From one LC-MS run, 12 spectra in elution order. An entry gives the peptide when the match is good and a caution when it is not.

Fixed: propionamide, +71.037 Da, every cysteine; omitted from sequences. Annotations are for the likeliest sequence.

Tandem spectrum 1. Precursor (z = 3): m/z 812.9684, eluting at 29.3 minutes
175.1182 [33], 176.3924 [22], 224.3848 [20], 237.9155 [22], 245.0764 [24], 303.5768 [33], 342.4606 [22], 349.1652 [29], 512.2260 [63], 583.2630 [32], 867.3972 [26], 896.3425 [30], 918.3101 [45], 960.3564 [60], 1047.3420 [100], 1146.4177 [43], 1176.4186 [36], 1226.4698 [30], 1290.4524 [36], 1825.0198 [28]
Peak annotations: 175.1182 (y1) | 245.0764 (DE internal) | 349.1652 (y2) | 512.2260 (y3) | 583.2630 (y4) | 918.3101 (b7) | 960.3564 (y7) | 1047.3420 (b8) | 1146.4177 (b9) | 1176.4186 (y9) | 1226.4698 (y10-CH4SO) | 1290.4524 (y10)
Proposed sequence: HCECSTDEVNSEDM(ox)DAYCR picked at isotope +1 (confidence 0.99)
Formula: C93H142N28O41S4
Intensity explained: 72%
Bond coverage: 9 of 18
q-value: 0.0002
Organism: Bos taurus

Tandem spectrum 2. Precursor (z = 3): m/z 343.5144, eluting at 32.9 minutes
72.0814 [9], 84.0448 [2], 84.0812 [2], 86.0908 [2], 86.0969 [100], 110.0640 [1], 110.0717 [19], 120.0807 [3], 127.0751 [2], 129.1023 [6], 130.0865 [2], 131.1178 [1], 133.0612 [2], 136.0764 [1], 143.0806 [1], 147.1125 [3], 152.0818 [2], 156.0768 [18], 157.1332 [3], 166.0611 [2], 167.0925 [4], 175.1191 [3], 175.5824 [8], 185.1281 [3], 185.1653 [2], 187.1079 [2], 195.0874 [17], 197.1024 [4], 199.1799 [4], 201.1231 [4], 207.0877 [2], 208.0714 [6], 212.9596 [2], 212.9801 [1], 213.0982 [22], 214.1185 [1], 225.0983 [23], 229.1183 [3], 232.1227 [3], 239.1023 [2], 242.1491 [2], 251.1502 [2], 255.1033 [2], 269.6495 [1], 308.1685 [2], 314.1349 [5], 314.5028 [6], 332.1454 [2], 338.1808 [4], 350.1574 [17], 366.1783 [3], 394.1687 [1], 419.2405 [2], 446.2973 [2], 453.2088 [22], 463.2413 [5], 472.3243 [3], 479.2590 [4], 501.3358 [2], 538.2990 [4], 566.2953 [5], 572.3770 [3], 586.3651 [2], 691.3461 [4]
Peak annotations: 86.0969 (imm. L/I) | 110.0717 (imm. H) | 156.0768 (y1) | 175.5824 (y3 2+) | 195.0874 (y2-H2O) | 197.1024 (a2) | 201.1231 (ID-CO internal) | 207.0877 (b2-H2O) | 213.0982 (y2) | 225.0983 (b2) | 229.1183 (ID internal) | 232.1227 (y4 2+) | 251.1502 (HI internal) | 314.5028 (y8 3+) | 332.1454 (y3-H2O) | 338.1808 (b3) | 350.1574 (y3) | 366.1783 (HID internal) | 453.2088 (b4) | 463.2413 (y4) | 479.2590 (HIDI internal) | 538.2990 (a5) | 566.2953 (b5) | 691.3461 (y6)
Proposed sequence: SHIDIIHGH (confidence 0.99)
Formula: C45H69N15O13
Intensity explained: 75%
Bond coverage: 8 of 8
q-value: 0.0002

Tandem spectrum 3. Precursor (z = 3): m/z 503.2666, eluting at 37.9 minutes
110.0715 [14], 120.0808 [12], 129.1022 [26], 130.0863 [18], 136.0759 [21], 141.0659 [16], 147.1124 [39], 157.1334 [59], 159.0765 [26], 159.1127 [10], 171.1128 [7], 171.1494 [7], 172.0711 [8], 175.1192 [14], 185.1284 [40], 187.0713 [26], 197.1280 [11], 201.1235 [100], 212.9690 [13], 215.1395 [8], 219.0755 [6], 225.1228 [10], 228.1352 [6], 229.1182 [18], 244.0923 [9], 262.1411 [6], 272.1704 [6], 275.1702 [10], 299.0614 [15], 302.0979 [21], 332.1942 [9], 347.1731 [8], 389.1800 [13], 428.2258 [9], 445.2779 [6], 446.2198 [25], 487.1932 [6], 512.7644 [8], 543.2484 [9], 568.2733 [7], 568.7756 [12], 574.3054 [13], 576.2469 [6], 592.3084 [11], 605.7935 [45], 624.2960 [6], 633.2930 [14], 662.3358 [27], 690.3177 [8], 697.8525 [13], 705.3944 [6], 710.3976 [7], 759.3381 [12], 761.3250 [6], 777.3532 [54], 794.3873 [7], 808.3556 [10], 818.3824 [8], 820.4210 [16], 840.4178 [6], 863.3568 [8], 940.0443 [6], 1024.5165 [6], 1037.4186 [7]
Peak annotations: 110.0715 (imm. H) | 129.1022 (y1-H2O) | 130.0863 (y1-NH3) | 147.1124 (y1) | 157.1334 (a2) | 159.0765 (GE-CO internal) | 171.1128 (IG internal) | 185.1284 (b2) | 187.0713 (GE internal) | 201.1235 (y2-NH3) | 228.1352 (LGG internal) | 244.0923 (GEG internal) | 275.1702 (y3) | 332.1942 (y4) | 445.2779 (y5) | 512.7644 (y10 2+) | 568.2733 (y11-H2O 2+) | 568.7756 (y11-NH3 2+) | 605.7935 (y12 2+) | 662.3358 (y13 2+) | 697.8525 (y14 2+) | 710.3976 (y7) | 1024.5165 (y10)
Proposed sequence: LAIGEGQ(deam)QHQLGGAK (confidence 0.50); LAIGEGQQ(deam)HQLGGAK (confidence 0.45)
The peaks do not settle the modification site.
Organism: Bos taurus

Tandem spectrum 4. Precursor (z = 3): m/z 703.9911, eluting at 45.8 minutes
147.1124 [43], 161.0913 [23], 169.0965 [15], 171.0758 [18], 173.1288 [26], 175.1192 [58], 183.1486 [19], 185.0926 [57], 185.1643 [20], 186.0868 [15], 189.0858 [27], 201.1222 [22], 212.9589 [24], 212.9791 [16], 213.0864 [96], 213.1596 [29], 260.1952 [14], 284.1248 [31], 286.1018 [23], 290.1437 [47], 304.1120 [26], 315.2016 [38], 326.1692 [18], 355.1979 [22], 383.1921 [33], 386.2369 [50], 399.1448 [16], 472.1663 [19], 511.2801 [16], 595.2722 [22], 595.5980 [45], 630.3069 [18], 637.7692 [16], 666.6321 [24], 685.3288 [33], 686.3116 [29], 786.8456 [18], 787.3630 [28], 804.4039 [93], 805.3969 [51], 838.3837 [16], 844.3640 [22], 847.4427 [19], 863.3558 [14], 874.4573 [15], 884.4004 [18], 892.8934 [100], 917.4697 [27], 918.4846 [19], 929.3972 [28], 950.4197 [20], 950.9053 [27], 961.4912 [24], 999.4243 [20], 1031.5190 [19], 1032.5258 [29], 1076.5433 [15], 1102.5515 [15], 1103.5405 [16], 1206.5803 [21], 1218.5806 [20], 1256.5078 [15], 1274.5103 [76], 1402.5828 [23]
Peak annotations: 147.1124 (y1) | 183.1486 (a2) | 201.1222 (y2-NH3) | 284.1248 (PDA internal) | 315.2016 (y3) | 326.1692 (b3) | 383.1921 (PDAV internal) | 386.2369 (y4) | 595.2722 (PDPDAV internal) | 595.5980 (y16 3+) | 630.3069 (y6) | 637.7692 (y11 2+) | 844.3640 (y15 2+) | 892.8934 (y16 2+) | 929.3972 (y8-H2O) | 950.4197 (y17 2+) | 1256.5078 (y11-H2O) | 1274.5103 (y11)
Proposed sequence: IPDPDAVKPDDW(ox)DEDAPAK (confidence 0.35)

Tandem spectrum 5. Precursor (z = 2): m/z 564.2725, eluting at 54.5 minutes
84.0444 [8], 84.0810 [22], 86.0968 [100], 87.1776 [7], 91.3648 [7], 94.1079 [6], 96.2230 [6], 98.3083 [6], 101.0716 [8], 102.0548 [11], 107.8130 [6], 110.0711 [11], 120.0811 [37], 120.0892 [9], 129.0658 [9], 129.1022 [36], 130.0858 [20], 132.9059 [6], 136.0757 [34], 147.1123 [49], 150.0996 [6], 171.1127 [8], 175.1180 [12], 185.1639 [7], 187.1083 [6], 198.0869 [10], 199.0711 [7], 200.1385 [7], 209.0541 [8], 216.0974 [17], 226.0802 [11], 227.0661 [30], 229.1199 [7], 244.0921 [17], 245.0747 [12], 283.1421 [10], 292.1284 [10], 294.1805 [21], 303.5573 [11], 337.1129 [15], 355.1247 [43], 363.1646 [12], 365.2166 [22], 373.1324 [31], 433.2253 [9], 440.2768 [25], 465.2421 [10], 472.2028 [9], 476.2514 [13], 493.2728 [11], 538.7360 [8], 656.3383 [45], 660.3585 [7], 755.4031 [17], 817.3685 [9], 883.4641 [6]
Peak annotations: 84.0444 (imm. E-H2O) | 84.0810 (imm. K-NH3) | 101.0716 (imm. Q) | 102.0548 (imm. E) | 120.0811 (imm. F) | 129.1022 (y1-H2O) | 130.0858 (y1-NH3) | 136.0757 (imm. Y) | 147.1123 (y1) | 198.0869 (SQ-H2O internal) | 216.0974 (SQ internal) | 227.0661 (b2-H2O) | 245.0747 (b2) | 292.1284 (YQ internal) | 294.1805 (y2) | 355.1247 (b3-H2O) | 363.1646 (YQA internal) | 365.2166 (y3) | 373.1324 (b3) | 472.2028 (b4) | 476.2514 (y4-NH3) | 493.2728 (y4) | 656.3383 (y5) | 755.4031 (y6) | 883.4641 (y7)
Proposed sequence: (fo)-ESQVYQAFK (confidence 0.90)
Formula: C51H74N12O17
Intensity explained: 59%
Bond coverage: 7 of 8
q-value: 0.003

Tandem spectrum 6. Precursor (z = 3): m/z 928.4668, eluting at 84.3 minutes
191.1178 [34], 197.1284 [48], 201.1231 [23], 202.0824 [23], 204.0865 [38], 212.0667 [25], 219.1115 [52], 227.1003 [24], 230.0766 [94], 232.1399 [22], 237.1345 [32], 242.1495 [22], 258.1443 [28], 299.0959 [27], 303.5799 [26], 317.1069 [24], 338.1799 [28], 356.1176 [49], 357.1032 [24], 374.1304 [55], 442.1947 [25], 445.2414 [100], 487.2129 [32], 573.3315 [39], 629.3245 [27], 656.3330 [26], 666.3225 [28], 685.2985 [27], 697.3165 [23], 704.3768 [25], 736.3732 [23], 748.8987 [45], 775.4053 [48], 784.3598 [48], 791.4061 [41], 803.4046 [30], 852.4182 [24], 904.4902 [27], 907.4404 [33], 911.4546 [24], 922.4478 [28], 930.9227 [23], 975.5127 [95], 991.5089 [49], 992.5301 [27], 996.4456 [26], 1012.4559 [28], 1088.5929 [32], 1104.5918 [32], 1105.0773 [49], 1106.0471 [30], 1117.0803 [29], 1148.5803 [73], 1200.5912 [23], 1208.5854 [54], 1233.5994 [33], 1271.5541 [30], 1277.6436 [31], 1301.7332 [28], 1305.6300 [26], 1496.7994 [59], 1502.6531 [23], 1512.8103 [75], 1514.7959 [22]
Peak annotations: 197.1284 (VP internal) | 201.1231 (LS internal) | 202.0824 (a2) | 212.0667 (b2-H2O) | 230.0766 (b2) | 237.1345 (HV internal) | 258.1443 (SGL internal) | 299.0959 (b3-H2O) | 317.1069 (b3) | 338.1799 (SIH internal) | 356.1176 (b4-H2O) | 357.1032 (b4-NH3) | 374.1304 (b4) | 445.2414 (y4) | 487.2129 (b5) | 573.3315 (y5) | 704.3768 (y6) | 748.8987 (y14 2+) | 775.4053 (y7) | 922.4478 (prec-NH3 3+) | 975.5127 (y9) | 1088.5929 (y10) | 1105.0773 (y20 2+) | 1148.5803 (y21 2+) | 1496.7994 (y14)
Proposed sequence: DNSGLSM(ox)ESIHVPDPVISIAMKPSNK picked at isotope +1 (confidence 0.80); DNSGLSMESIHVPDPVISIAM(ox)KPSNK picked at isotope +1 (confidence 0.05); DNSGLSMESIH(ox)VPDPVISIAMKPSNK picked at isotope +1 (confidence 0.05)
The peaks do not settle the modification site.
Organism: Bos taurus

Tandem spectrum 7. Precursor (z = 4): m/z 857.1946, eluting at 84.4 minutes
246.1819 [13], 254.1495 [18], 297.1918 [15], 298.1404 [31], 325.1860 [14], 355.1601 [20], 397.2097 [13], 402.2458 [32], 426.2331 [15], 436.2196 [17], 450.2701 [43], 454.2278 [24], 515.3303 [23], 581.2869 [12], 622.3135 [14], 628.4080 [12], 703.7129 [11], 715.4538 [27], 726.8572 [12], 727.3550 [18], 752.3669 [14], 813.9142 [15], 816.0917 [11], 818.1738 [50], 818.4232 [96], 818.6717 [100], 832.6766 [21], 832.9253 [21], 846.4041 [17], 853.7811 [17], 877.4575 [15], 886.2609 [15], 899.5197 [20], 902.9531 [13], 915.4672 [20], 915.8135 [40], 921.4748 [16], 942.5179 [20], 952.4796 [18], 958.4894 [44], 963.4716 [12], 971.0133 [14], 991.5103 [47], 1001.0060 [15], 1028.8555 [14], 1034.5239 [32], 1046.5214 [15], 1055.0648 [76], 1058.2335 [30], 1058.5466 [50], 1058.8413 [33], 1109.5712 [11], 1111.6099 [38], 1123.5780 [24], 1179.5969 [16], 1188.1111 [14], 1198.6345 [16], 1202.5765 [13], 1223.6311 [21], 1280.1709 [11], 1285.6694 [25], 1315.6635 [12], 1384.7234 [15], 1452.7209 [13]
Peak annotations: 246.1819 (y2) | 254.1495 (b3) | 297.1918 (a4) | 298.1404 (PAE internal) | 325.1860 (b4) | 355.1601 (GPAE internal) | 397.2097 (PAEV internal) | 426.2331 (a5) | 436.2196 (b5-H2O) | 450.2701 (y8 2+) | 454.2278 (b5) | 703.7129 (y21 3+) | 816.0917 (y24 3+) | 818.1738 (y32 4+) | 818.4232 (y32 4+ 13C) | 818.6717 (y32 4+ 13C2) | 853.7811 (y25 3+) | 877.4575 (y26 3+) | 899.5197 (y8) | 915.4672 (y27 3+) | 921.4748 (y18 2+) | 958.4894 (y28 3+) | 963.4716 (b10-NH3) | 971.0133 (y19 2+) | 991.5103 (y29 3+) | 1034.5239 (y30 3+) | 1055.0648 (y21 2+) | 1109.5712 (y33 3+) | 1111.6099 (y10) | 1123.5780 (y22 2+) | 1179.5969 (y23-NH3 2+) | 1188.1111 (y23 2+) | 1198.6345 (y11) | 1223.6311 (y24 2+) | 1280.1709 (y25 2+) | 1285.6694 (y12) | 1384.7234 (y13)
Proposed sequence: VGPAEVENALAEHPAVAESAVVSSPDP(ox)VRGEVVK (confidence 0.65)

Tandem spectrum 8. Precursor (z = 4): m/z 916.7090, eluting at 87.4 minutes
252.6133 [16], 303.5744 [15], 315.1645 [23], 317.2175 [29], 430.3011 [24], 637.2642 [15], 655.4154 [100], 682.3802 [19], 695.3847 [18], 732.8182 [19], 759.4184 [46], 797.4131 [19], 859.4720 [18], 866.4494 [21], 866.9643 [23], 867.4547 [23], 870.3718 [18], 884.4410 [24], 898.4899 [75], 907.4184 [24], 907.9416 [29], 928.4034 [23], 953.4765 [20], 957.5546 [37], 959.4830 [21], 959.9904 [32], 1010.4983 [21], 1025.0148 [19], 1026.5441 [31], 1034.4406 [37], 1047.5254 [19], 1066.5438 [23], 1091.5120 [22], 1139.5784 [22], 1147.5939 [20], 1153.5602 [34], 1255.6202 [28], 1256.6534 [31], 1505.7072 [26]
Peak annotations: 315.1645 (VQS internal) | 317.2175 (y3) | 430.3011 (y4) | 655.4154 (y6) | 866.4494 (b15 2+) | 898.4899 (y8) | 959.4830 (b17 2+) | 959.9904 (b17 2+ 13C) | 1026.5441 (y9) | 1153.5602 (b21 2+)
Proposed sequence: RKPPVPLDWAEVQSQGEETSASDQQNEPQLGLK picked at isotope +2 (confidence 0.90)
Formula: C157H249N45O56
Intensity explained: 37%
Bond coverage: 8 of 32
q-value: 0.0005
Organism: Bos taurus

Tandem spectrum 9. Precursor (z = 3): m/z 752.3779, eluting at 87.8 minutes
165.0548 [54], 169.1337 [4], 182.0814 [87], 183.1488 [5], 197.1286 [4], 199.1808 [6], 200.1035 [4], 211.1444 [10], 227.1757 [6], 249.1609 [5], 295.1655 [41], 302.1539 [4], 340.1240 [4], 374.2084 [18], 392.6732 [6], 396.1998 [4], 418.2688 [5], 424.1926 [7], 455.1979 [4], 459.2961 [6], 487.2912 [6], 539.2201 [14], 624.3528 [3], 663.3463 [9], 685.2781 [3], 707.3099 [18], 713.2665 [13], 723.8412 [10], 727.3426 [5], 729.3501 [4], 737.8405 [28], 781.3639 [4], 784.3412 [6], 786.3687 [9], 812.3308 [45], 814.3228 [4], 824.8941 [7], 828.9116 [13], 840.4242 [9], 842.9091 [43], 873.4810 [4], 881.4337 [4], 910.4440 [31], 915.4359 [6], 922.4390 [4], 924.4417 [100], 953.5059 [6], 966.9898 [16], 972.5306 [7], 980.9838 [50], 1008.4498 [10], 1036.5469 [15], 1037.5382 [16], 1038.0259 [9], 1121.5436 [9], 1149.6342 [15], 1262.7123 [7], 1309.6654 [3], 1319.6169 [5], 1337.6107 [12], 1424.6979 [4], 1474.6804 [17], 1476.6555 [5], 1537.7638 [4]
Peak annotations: 169.1337 (VP-CO internal) | 182.0814 (y1) | 183.1488 (PL-CO internal) | 197.1286 (VP internal) | 199.1808 (IL-CO internal) | 200.1035 (b2) | 211.1444 (PL internal) | 227.1757 (IL internal) | 295.1655 (y2) | 340.1240 (SHD internal) | 374.2084 (PLY internal) | 396.1998 (a4) | 424.1926 (b4) | 455.1979 (b8 2+) | 487.2912 (PLYI internal) | 539.2201 (b5) | 663.3463 (PVLSEH internal) | 713.2665 (b6) | 737.8405 (b13 2+) | 784.3412 (a7) | 786.3687 (b14 2+) | 812.3308 (b7) | 842.9091 (b15 2+) | 915.4359 (b16-H2O 2+) | 924.4417 (b16 2+) | 980.9838 (b17 2+) | 1008.4498 (b9) | 1121.5436 (b10) | 1319.6169 (b12-H2O) | 1337.6107 (b12) | 1474.6804 (b13)
Proposed sequence: AQSHDCVPVLSEHPLYILY (confidence 0.99)
Formula: C103H155N25O30S
Intensity explained: 65%
Bond coverage: 15 of 18
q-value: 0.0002
Organism: Bos taurus

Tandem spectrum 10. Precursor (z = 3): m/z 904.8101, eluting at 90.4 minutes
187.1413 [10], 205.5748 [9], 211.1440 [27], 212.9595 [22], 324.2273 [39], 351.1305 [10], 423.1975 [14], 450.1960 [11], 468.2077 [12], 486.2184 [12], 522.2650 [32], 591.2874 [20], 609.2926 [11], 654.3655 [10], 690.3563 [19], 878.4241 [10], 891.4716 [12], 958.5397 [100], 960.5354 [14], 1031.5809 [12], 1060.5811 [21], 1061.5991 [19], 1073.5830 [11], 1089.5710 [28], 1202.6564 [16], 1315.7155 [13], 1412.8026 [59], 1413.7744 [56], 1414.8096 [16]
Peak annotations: 324.2273 (PLL internal) | 423.1975 (PPNN internal) | 522.2650 (PPNNV internal) | 958.5397 (y8) | 1060.5811 (y19 2+) | 1089.5710 (y9) | 1202.6564 (y10) | 1412.8026 (y12)
Proposed sequence: ESTCVPPNNVSVPLLMPLVTLMER picked at isotope +2 (confidence 0.60)

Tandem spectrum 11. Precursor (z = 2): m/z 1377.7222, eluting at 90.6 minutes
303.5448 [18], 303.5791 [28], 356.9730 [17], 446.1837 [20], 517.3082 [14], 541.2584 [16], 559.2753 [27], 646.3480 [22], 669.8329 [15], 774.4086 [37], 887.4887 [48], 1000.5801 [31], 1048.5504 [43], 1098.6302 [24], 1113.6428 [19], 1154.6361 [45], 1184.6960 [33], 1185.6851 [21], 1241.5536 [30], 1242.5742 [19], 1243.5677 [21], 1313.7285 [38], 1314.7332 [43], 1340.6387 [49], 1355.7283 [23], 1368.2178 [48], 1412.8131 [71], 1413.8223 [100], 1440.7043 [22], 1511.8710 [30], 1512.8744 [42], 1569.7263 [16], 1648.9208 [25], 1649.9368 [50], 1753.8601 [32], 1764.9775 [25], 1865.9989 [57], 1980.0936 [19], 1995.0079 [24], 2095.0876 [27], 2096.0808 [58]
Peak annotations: 446.1837 (b5) | 517.3082 (y4) | 541.2584 (b6-H2O) | 559.2753 (b6) | 646.3480 (y5) | 774.4086 (y6) | 887.4887 (y7) | 1000.5801 (y8) | 1113.6428 (y9) | 1184.6960 (y10) | 1241.5536 (b12) | 1313.7285 (y11) | 1314.7332 (y11 13C) | 1340.6387 (b13) | 1368.2178 (prec-NH3 2+) | 1412.8131 (y12) | 1413.8223 (y12 13C) | 1511.8710 (y13) | 1512.8744 (y13 13C) | 1648.9208 (y14) | 1649.9368 (y14 13C) | 2095.0876 (y18) | 2096.0808 (y18 13C)
Proposed sequence: TSAADLVTETDHVVEALILQELQTR picked at isotope +2 (confidence 0.99)
Formula: C118H198N32O43
Intensity explained: 65%
Bond coverage: 14 of 24
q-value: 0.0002
Organism: Bos taurus

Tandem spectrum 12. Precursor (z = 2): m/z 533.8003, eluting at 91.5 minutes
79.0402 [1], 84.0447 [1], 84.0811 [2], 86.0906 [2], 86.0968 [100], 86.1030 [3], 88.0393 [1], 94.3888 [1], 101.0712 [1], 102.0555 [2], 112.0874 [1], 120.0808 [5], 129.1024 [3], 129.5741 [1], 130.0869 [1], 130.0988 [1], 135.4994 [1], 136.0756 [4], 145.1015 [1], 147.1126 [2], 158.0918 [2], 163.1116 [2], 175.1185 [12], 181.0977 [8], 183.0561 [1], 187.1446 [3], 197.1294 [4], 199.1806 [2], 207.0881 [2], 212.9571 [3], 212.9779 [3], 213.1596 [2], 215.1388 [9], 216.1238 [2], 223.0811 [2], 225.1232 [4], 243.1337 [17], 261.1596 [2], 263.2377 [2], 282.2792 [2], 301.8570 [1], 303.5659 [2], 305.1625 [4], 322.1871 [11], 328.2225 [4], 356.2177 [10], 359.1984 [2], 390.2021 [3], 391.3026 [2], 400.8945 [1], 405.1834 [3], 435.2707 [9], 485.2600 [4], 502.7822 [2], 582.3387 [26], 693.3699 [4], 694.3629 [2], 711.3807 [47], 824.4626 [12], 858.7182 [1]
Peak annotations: 84.0447 (imm. E-H2O) | 86.0968 (imm. L/I) | 102.0555 (a1) | 112.0874 (imm. R-NH3) | 120.0808 (imm. F) | 158.0918 (y1-NH3) | 175.1185 (y1) | 215.1388 (a2) | 225.1232 (b2-H2O) | 243.1337 (b2) | 261.1596 (FL internal) | 305.1625 (y2-NH3) | 322.1871 (y2) | 328.2225 (a3) | 356.2177 (b3) | 390.2021 (IEF internal) | 435.2707 (y3) | 485.2600 (b4) | 582.3387 (y4) | 693.3699 (y5-H2O) | 711.3807 (y5) | 824.4626 (y6)
Proposed sequence: (fo)-TLIEFLFR (confidence 0.90)
Formula: C52H79N11O13
Intensity explained: 78%
Bond coverage: 6 of 7
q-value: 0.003
Organism: Bos taurus

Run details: The sample material stems from Bos taurus. Experimental condition: strain: German Holstein; material: kidney cortex and medulla; medium: total mixed ration, 15% crude protein. Protease for the digest: trypsin. The mass spectrometer used for acquisition was Q Exactive HF.